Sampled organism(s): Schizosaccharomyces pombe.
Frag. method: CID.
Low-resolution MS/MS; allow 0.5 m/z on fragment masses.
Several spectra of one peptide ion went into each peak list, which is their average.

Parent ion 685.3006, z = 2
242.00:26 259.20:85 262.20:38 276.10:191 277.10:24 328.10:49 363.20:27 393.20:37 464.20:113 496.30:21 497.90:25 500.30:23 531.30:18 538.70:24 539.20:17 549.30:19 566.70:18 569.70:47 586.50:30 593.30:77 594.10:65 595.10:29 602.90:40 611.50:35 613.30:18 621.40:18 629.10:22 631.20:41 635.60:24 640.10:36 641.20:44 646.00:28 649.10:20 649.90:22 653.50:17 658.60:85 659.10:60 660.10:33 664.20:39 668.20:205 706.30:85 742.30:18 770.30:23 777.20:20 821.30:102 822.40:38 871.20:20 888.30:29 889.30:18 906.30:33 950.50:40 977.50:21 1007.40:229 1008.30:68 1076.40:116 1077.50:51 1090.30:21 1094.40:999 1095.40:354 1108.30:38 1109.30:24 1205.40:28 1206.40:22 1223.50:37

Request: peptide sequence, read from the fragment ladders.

The precursor appears at m/z 685.3006 with charge 2+; its neutral mass is 1368.587 Da.

Series: y; read from: C-terminus; start: water plus a proton (19.018):
y2 262.20: +243.18 = perhaps D + K/Q, or E + N, or G + W, or R + S (order unknown)
y3 393.20: +131.00 = M
y4 464.20: +71.00 = A
y5 593.30: +129.10 = E
y6 706.30: +113.00 = L/I
y7 821.30: +115.00 = D
y8 950.50: +129.20 = E
y9 1007.40: +56.90 = G
y10 1094.40: +87.00 = S
How far from the last y ion to MH+? 275.19 = perhaps F + K/Q, or K/Q + M(+15.99) (order unknown)

b fragments, read from the N-terminus, starting with one proton (1.007):
b2 276.10: +275.09 = perhaps F + K/Q, or K/Q + M(+15.99) (order unknown)
b3 363.20: +87.10 = S
b? 664.20: +301.00 = perhaps D + W (order unknown)
b? 906.30: +242.10 = perhaps E + L/I, or K/Q + N (order unknown)
b? 977.50: +71.20 = A
b? 1108.30: +130.80 = M
b? 1223.50: +115.20 = D
The whole peptide (MH+ - H2O) lies 128.08 above the last b ion, matching K/Q

Result: <275.09>SGEDLEAMD(K/Q), incomplete where a mass is shown. Any L could be I.

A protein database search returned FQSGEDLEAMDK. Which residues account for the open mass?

Gap 275.09 -> FQ (275.127)
Calculated mass 1368.587 Da; observed 1368.587 Da.

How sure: 0.99
Labelled peaks: 259.20 (b2-NH3), 262.20 (y2), 276.10 (b2), 363.20 (b3), 393.20 (y3), 464.20 (y4), 593.30 (y5), 664.20 (b6), 706.30 (y6), 821.30 (y7), 822.40 (y7 13C), 888.30 (b8-H2O), 906.30 (b8), 950.50 (y8), 977.50 (b9), 1007.40 (y9), 1008.30 (y9 13C), 1076.40 (y10-H2O), 1094.40 (y10), 1095.40 (y10 13C), 1108.30 (b10), 1109.30 (b10 13C), 1223.50 (b11)